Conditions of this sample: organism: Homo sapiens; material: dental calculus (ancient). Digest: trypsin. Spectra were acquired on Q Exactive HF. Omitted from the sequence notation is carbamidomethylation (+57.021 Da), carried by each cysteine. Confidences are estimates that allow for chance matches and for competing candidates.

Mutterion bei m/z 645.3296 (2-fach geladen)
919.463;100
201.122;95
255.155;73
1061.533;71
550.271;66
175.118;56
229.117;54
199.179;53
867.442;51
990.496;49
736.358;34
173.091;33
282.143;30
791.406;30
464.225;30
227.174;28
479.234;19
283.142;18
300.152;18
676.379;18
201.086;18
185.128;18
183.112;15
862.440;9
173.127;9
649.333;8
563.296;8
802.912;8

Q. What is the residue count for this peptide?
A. Residue count: 13.

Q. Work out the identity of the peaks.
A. 175.12: y1+ +R, 464.23: y4+ +SAM, 563.30: y5+ +V, 676.38: y6+ +L, 791.41: y7+ +D, 862.44: y8+ +A, 919.46: y9+ +G, 990.50: y10+ +A, 1061.53: y11+ +A, 229.12: b2+ +EV, 300.15: b3+ +A, 282.14: b3-H2O+, 201.12: a2+

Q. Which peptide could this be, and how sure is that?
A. EVAAGADLVSAMR
Match confidence: 99%

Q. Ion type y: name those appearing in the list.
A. y1, y4, y5, y6, y7, y8, y9, y10 and y11.